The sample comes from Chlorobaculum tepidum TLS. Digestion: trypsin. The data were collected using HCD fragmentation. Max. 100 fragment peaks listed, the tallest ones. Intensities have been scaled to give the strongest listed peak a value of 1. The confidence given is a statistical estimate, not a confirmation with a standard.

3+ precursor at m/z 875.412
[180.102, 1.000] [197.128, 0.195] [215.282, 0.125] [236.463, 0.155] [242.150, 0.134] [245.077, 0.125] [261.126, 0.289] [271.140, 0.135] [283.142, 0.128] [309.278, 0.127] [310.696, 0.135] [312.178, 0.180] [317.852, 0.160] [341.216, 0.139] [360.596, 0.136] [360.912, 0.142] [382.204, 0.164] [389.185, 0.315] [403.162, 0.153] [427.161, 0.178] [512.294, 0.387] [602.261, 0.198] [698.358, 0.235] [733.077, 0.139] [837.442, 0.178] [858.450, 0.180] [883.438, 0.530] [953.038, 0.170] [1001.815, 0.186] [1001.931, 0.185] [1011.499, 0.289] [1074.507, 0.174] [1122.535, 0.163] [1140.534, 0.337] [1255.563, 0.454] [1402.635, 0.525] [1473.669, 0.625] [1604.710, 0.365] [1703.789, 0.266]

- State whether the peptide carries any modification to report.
  Yes, this peptide carries oxidation on M2.

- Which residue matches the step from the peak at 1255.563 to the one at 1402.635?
  Observed 147.072, residue mass 147.068, matched to phenylalanine (F).

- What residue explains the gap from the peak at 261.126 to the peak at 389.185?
  Gap: 128.059 | Match: glutamine (Q) | Residue mass: 128.059

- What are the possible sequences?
  IM(+15.99)QYGAAAVVMAFDEQGQADSLHR (very strong, 99%)

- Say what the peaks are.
  * 197.128 = b2-CH4SO
* 242.150 = int(AAV)
* 245.077 = int(DE)
* 261.126 = b2
* 271.140 = int(GAAA)
* 312.178 = y2
* 341.216 = int(AAVV)
* 389.185 = b3
* 512.294 = y4
* 698.358 = y6
* 883.438 = y8
* 1011.499 = y9
* 1122.535 = y10-H2O
* 1140.534 = y10
* 1255.563 = y11
* 1402.635 = y12
* 1473.669 = y13
* 1604.710 = y14
* 1703.789 = y15